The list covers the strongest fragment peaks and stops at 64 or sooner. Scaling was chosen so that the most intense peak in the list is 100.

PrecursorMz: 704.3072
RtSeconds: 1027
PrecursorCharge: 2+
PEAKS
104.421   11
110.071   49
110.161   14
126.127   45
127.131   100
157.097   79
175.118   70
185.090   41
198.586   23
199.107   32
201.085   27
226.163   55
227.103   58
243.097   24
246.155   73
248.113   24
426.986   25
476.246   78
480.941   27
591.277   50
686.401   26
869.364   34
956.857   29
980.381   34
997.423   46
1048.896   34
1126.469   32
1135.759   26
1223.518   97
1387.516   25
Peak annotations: a2+ at 157.10; y1+ at 175.12; b2+ at 185.09; internal-PE-CO at 199.11; internal-EA at 201.09; internal-PE at 227.10; y2+ at 246.16; y4+ at 476.25; y5+ at 591.28; y7+ at 869.36; y8-NH3+ at 980.38; y8+ at 997.42; y9+ at 1126.47; y10+ at 1223.52
Best candidate: SPPEQYDDTEAR
Assignment confidence: confident, 99%
Also possible: -
Modifications: none | Elemental formula: C58H86N16O25 | Precursor mass error: +3.4 ppm | Share of listed intensity explained: 58% | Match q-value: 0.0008 | From protein: Inositol-3-phosphate synthase (KCV87_20825, A0AA45R1W5) | Species: Actinosynnema pretiosum | Measured neutral mass: 1406.600 Da | Residues whose order the peaks leave open: S1-P2, Y6-D7, T9-E10

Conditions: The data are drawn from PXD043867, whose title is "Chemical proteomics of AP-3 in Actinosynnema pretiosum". Source species: Actinosynnema pretiosum. The study asks which proteins of the ansamitocin P-3 (AP-3) producer Actinosynnema pretiosum bind its own product. Cell lysates were photo-crosslinked with an AP-3-derived diazirine-alkyne probe (QG-YNE) or a control probe lacking AP-3 (dead-YNE), enriched on streptavidin, and compared by TMT 2-plex in three assays with different UV exposure times. Conditions of this sample: strain: ATCC 31280; material: mycelium cell lysate; genotype: wild type; extract: photoaffinity probe pull-down, streptavidin enrichment; tmt mix: dead-YNE control probe (126) and QG-YNE AP-3 probe (127). The protease used was trypsin. Fragmentation by HCD; spectra measured on Orbitrap Fusion Lumos.